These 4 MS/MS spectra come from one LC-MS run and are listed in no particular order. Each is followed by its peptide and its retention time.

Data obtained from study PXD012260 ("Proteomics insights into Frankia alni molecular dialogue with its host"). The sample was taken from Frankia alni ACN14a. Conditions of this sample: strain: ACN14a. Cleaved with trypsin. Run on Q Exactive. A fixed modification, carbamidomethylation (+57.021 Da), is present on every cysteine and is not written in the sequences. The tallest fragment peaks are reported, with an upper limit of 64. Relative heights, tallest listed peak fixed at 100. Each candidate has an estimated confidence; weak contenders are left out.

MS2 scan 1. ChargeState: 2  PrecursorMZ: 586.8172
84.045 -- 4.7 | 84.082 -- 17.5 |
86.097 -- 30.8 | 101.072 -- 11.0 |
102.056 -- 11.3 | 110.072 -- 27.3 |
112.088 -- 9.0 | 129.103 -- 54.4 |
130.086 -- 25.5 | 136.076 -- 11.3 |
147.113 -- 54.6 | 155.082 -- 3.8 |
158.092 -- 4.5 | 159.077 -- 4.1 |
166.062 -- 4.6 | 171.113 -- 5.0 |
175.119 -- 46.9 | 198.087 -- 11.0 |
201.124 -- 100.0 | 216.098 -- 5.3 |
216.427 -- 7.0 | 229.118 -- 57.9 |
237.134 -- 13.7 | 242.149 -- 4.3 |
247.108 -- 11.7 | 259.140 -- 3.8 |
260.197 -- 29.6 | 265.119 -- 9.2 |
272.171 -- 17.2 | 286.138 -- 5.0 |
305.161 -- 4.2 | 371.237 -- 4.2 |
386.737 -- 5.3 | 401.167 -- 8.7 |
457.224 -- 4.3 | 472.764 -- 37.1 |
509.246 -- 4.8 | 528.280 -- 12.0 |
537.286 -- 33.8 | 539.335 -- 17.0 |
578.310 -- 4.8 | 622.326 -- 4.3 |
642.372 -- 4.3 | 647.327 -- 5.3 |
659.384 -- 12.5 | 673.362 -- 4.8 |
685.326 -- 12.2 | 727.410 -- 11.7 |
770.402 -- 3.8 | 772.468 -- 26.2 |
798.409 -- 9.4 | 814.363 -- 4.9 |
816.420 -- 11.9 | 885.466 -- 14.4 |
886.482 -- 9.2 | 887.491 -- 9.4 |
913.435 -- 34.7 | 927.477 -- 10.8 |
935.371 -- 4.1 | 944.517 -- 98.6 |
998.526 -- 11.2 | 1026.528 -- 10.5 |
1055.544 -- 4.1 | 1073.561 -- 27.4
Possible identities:
1. VEGDLNREIK [0.99]
Peaks accounted for:
84.045 -- 4.7 = immonium E-H2O | 84.082 -- 17.5 = immonium K-NH3 |
86.097 -- 30.8 = immonium L/I | 101.072 -- 11.0 = unassigned |
102.056 -- 11.3 = immonium E | 110.072 -- 27.3 = unassigned |
112.088 -- 9.0 = immonium R-NH3 | 129.103 -- 54.4 = y1-H2O |
130.086 -- 25.5 = y1-NH3 | 136.076 -- 11.3 = unassigned |
147.113 -- 54.6 = y1 | 155.082 -- 3.8 = unassigned |
158.092 -- 4.5 = unassigned | 159.077 -- 4.1 = unassigned |
166.062 -- 4.6 = unassigned | 171.113 -- 5.0 = unassigned |
175.119 -- 46.9 = unassigned | 198.087 -- 11.0 = unassigned |
201.124 -- 100.0 = a2 | 216.098 -- 5.3 = unassigned |
216.427 -- 7.0 = unassigned | 229.118 -- 57.9 = b2 |
237.134 -- 13.7 = unassigned | 242.149 -- 4.3 = unassigned |
247.108 -- 11.7 = unassigned | 259.140 -- 3.8 = unassigned |
260.197 -- 29.6 = y2 | 265.119 -- 9.2 = unassigned |
272.171 -- 17.2 = unassigned | 286.138 -- 5.0 = b3 |
305.161 -- 4.2 = unassigned | 371.237 -- 4.2 = unassigned |
386.737 -- 5.3 = y6++ | 401.167 -- 8.7 = b4 |
457.224 -- 4.3 = b8++ | 472.764 -- 37.1 = y8++ |
509.246 -- 4.8 = unassigned | 528.280 -- 12.0 = y9-H2O++ |
537.286 -- 33.8 = y9++ | 539.335 -- 17.0 = unassigned |
578.310 -- 4.8 = parent-NH3++ | 622.326 -- 4.3 = unassigned |
642.372 -- 4.3 = unassigned | 647.327 -- 5.3 = unassigned |
659.384 -- 12.5 = y5 | 673.362 -- 4.8 = unassigned |
685.326 -- 12.2 = unassigned | 727.410 -- 11.7 = unassigned |
770.402 -- 3.8 = unassigned | 772.468 -- 26.2 = y6 |
798.409 -- 9.4 = unassigned | 814.363 -- 4.9 = unassigned |
816.420 -- 11.9 = unassigned | 885.466 -- 14.4 = unassigned |
886.482 -- 9.2 = unassigned | 887.491 -- 9.4 = y7 |
913.435 -- 34.7 = b8 | 927.477 -- 10.8 = y8-NH3 |
935.371 -- 4.1 = unassigned | 944.517 -- 98.6 = y8 |
998.526 -- 11.2 = a9 | 1026.528 -- 10.5 = b9 |
1055.544 -- 4.1 = y9-H2O | 1073.561 -- 27.4 = y9
Eluted at 18.9 min

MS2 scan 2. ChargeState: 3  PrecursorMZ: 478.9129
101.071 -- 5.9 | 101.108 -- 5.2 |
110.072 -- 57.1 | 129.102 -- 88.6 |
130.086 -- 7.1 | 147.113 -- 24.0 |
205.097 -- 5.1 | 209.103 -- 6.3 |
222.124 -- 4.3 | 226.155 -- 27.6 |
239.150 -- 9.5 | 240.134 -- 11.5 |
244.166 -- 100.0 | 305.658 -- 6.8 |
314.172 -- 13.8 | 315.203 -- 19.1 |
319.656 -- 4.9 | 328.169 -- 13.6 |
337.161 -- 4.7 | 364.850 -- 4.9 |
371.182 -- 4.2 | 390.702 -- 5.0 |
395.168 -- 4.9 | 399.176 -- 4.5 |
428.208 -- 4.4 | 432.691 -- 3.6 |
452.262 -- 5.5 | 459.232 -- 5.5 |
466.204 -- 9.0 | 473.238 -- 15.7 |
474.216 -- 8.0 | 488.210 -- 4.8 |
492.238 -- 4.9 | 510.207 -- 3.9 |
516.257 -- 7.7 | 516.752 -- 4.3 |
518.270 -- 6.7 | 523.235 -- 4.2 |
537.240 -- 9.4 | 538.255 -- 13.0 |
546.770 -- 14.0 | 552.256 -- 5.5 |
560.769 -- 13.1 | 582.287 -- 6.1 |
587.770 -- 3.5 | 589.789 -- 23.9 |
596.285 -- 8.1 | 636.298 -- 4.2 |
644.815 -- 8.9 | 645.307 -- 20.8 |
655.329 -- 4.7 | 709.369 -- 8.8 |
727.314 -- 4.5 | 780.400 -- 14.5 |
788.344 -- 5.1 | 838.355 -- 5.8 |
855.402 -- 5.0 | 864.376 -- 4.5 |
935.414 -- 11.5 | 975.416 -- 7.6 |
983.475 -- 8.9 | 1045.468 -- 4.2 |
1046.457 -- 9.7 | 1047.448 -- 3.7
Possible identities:
1. KQFGGHAEQHAPK [0.99]
Peaks accounted for:
101.071 -- 5.9 = immonium Q | 101.108 -- 5.2 = a1 |
110.072 -- 57.1 = immonium H | 129.102 -- 88.6 = y1-H2O |
130.086 -- 7.1 = y1-NH3 | 147.113 -- 24.0 = y1 |
205.097 -- 5.1 = FG internal | 209.103 -- 6.3 = HA internal |
222.124 -- 4.3 = b4-H2O++ | 226.155 -- 27.6 = y2-H2O |
239.150 -- 9.5 = b2-H2O | 240.134 -- 11.5 = b2-NH3 |
244.166 -- 100.0 = y2 | 305.658 -- 6.8 = unassigned |
314.172 -- 13.8 = unassigned | 315.203 -- 19.1 = y3 |
319.656 -- 4.9 = b6-NH3++ | 328.169 -- 13.6 = b6++ |
337.161 -- 4.7 = QHA internal | 364.850 -- 4.9 = unassigned |
371.182 -- 4.2 = unassigned | 390.702 -- 5.0 = y7++ |
395.168 -- 4.9 = EQH internal | 399.176 -- 4.5 = FGGH internal |
428.208 -- 4.4 = b8++ | 432.691 -- 3.6 = unassigned |
452.262 -- 5.5 = y4 | 459.232 -- 5.5 = y8++ |
466.204 -- 9.0 = HAEQ internal | 473.238 -- 15.7 = parent-NH3+++ |
474.216 -- 8.0 = unassigned | 488.210 -- 4.8 = unassigned |
492.238 -- 4.9 = b9++ | 510.207 -- 3.9 = unassigned |
516.257 -- 7.7 = y10++ | 516.752 -- 4.3 = unassigned |
518.270 -- 6.7 = b5 | 523.235 -- 4.2 = unassigned |
537.240 -- 9.4 = unassigned | 538.255 -- 13.0 = unassigned |
546.770 -- 14.0 = unassigned | 552.256 -- 5.5 = b10-NH3++ |
560.769 -- 13.1 = b10++ | 582.287 -- 6.1 = unassigned |
587.770 -- 3.5 = b11-NH3++ | 589.789 -- 23.9 = y11++ |
596.285 -- 8.1 = b11++ | 636.298 -- 4.2 = b12-NH3++ |
644.815 -- 8.9 = b12++ | 645.307 -- 20.8 = y12-NH3++ |
655.329 -- 4.7 = b6 | 709.369 -- 8.8 = y6 |
727.314 -- 4.5 = unassigned | 780.400 -- 14.5 = y7 |
788.344 -- 5.1 = unassigned | 838.355 -- 5.8 = unassigned |
855.402 -- 5.0 = b8 | 864.376 -- 4.5 = unassigned |
935.414 -- 11.5 = unassigned | 975.416 -- 7.6 = unassigned |
983.475 -- 8.9 = b9 | 1045.468 -- 4.2 = unassigned |
1046.457 -- 9.7 = unassigned | 1047.448 -- 3.7 = unassigned
Eluted at 4.6 min

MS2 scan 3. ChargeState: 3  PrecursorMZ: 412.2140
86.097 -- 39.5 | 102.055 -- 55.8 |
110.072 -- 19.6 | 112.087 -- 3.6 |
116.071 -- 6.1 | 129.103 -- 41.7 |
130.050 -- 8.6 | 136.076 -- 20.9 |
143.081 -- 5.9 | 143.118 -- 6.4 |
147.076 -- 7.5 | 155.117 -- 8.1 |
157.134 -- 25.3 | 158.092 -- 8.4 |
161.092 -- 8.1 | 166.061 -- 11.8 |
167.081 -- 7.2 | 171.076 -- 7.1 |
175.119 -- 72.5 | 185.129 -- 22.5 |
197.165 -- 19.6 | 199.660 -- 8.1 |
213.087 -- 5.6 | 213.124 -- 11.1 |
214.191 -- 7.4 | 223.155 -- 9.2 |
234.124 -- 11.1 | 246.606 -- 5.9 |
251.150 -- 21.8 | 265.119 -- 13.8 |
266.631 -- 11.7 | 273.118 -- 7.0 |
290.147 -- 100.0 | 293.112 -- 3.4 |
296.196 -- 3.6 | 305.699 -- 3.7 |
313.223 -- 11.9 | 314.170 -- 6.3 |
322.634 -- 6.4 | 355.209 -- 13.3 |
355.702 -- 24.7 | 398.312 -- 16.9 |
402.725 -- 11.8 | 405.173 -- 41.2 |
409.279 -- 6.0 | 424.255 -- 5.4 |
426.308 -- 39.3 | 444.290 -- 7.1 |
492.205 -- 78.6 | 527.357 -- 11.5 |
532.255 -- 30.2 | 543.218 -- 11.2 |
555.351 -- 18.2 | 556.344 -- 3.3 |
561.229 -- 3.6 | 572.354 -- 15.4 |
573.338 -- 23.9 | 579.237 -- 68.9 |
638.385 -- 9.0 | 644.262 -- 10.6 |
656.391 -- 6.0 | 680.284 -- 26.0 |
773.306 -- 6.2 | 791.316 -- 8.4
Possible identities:
1. KIAIETSSDDR [0.99]
Peaks accounted for:
86.097 -- 39.5 = immonium L/I | 102.055 -- 55.8 = immonium E |
110.072 -- 19.6 = unassigned | 112.087 -- 3.6 = immonium R-NH3 |
116.071 -- 6.1 = unassigned | 129.103 -- 41.7 = unassigned |
130.050 -- 8.6 = unassigned | 136.076 -- 20.9 = unassigned |
143.081 -- 5.9 = unassigned | 143.118 -- 6.4 = unassigned |
147.076 -- 7.5 = unassigned | 155.117 -- 8.1 = unassigned |
157.134 -- 25.3 = IA-CO internal | 158.092 -- 8.4 = y1-NH3 |
161.092 -- 8.1 = unassigned | 166.061 -- 11.8 = unassigned |
167.081 -- 7.2 = unassigned | 171.076 -- 7.1 = unassigned |
175.119 -- 72.5 = y1 | 185.129 -- 22.5 = IA internal |
197.165 -- 19.6 = unassigned | 199.660 -- 8.1 = unassigned |
213.087 -- 5.6 = unassigned | 213.124 -- 11.1 = unassigned |
214.191 -- 7.4 = a2 | 223.155 -- 9.2 = unassigned |
234.124 -- 11.1 = unassigned | 246.606 -- 5.9 = y4++ |
251.150 -- 21.8 = unassigned | 265.119 -- 13.8 = unassigned |
266.631 -- 11.7 = unassigned | 273.118 -- 7.0 = y2-NH3 |
290.147 -- 100.0 = y2 | 293.112 -- 3.4 = unassigned |
296.196 -- 3.6 = b3-NH3 | 305.699 -- 3.7 = unassigned |
313.223 -- 11.9 = b3 | 314.170 -- 6.3 = AIE internal |
322.634 -- 6.4 = unassigned | 355.209 -- 13.3 = unassigned |
355.702 -- 24.7 = unassigned | 398.312 -- 16.9 = a4 |
402.725 -- 11.8 = unassigned | 405.173 -- 41.2 = y3 |
409.279 -- 6.0 = b4-NH3 | 424.255 -- 5.4 = unassigned |
426.308 -- 39.3 = b4 | 444.290 -- 7.1 = unassigned |
492.205 -- 78.6 = y4 | 527.357 -- 11.5 = a5 |
532.255 -- 30.2 = unassigned | 543.218 -- 11.2 = unassigned |
555.351 -- 18.2 = b5 | 556.344 -- 3.3 = unassigned |
561.229 -- 3.6 = y5-H2O | 572.354 -- 15.4 = unassigned |
573.338 -- 23.9 = unassigned | 579.237 -- 68.9 = y5 |
638.385 -- 9.0 = b6-H2O | 644.262 -- 10.6 = unassigned |
656.391 -- 6.0 = unassigned | 680.284 -- 26.0 = y6 |
773.306 -- 6.2 = unassigned | 791.316 -- 8.4 = y7-H2O
Eluted at 17.1 min

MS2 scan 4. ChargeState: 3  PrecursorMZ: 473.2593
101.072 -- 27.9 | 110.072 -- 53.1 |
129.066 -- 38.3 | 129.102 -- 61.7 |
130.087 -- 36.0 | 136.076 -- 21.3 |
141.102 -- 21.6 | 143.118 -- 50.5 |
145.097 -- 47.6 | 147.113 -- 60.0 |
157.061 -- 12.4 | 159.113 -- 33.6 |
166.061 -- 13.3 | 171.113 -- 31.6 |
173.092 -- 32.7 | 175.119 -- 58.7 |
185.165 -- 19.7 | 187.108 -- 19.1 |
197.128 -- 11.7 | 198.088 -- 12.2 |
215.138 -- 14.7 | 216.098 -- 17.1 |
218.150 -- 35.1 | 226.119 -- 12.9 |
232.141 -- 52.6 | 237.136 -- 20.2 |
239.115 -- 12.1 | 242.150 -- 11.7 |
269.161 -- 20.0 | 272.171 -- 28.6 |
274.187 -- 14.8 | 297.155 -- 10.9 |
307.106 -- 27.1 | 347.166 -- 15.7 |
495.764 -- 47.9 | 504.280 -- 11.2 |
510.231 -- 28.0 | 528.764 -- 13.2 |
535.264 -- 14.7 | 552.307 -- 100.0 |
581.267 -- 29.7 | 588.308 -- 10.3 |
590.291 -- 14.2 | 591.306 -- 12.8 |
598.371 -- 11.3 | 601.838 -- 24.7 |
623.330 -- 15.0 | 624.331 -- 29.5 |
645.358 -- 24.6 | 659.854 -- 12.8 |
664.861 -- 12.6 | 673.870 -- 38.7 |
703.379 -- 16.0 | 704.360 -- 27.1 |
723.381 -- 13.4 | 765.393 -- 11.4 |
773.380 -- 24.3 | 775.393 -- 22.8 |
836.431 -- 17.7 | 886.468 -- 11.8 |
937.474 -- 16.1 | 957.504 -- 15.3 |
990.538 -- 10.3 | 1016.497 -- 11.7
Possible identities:
1. AGSVIASRDTELAK [0.99]
Peaks accounted for:
101.072 -- 27.9 = a2 | 110.072 -- 53.1 = unassigned |
129.066 -- 38.3 = b2 | 129.102 -- 61.7 = y1-H2O |
130.087 -- 36.0 = y1-NH3 | 136.076 -- 21.3 = unassigned |
141.102 -- 21.6 = unassigned | 143.118 -- 50.5 = unassigned |
145.097 -- 47.6 = unassigned | 147.113 -- 60.0 = y1 |
157.061 -- 12.4 = unassigned | 159.113 -- 33.6 = unassigned |
166.061 -- 13.3 = unassigned | 171.113 -- 31.6 = unassigned |
173.092 -- 32.7 = unassigned | 175.119 -- 58.7 = unassigned |
185.165 -- 19.7 = unassigned | 187.108 -- 19.1 = unassigned |
197.128 -- 11.7 = unassigned | 198.088 -- 12.2 = b3-H2O |
215.138 -- 14.7 = unassigned | 216.098 -- 17.1 = b3 |
218.150 -- 35.1 = y2 | 226.119 -- 12.9 = unassigned |
232.141 -- 52.6 = unassigned | 237.136 -- 20.2 = unassigned |
239.115 -- 12.1 = unassigned | 242.150 -- 11.7 = unassigned |
269.161 -- 20.0 = unassigned | 272.171 -- 28.6 = unassigned |
274.187 -- 14.8 = unassigned | 297.155 -- 10.9 = b4-H2O |
307.106 -- 27.1 = unassigned | 347.166 -- 15.7 = unassigned |
495.764 -- 47.9 = y9++ | 504.280 -- 11.2 = unassigned |
510.231 -- 28.0 = unassigned | 528.764 -- 13.2 = unassigned |
535.264 -- 14.7 = b11-H2O++ | 552.307 -- 100.0 = y10++ |
581.267 -- 29.7 = unassigned | 588.308 -- 10.3 = unassigned |
590.291 -- 14.2 = unassigned | 591.306 -- 12.8 = unassigned |
598.371 -- 11.3 = unassigned | 601.838 -- 24.7 = y11++ |
623.330 -- 15.0 = unassigned | 624.331 -- 29.5 = unassigned |
645.358 -- 24.6 = y12++ | 659.854 -- 12.8 = unassigned |
664.861 -- 12.6 = y13-H2O++ | 673.870 -- 38.7 = y13++ |
703.379 -- 16.0 = unassigned | 704.360 -- 27.1 = unassigned |
723.381 -- 13.4 = unassigned | 765.393 -- 11.4 = unassigned |
773.380 -- 24.3 = unassigned | 775.393 -- 22.8 = unassigned |
836.431 -- 17.7 = unassigned | 886.468 -- 11.8 = unassigned |
937.474 -- 16.1 = unassigned | 957.504 -- 15.3 = unassigned |
990.538 -- 10.3 = unassigned | 1016.497 -- 11.7 = unassigned
Likely co-fragmented peptide: VAATHTAALAYDGR (3+, m/z 472.91): b2 = 171.113 | y1 = 175.119 | y2 = 232.141 | b3 = 242.150 | y3 = 347.166 | y4 = 510.231 | y5 = 581.267 | b8 = 723.381 | y7 = 765.393 | y8 = 836.431 | y9 = 937.474
Eluted at 22.5 min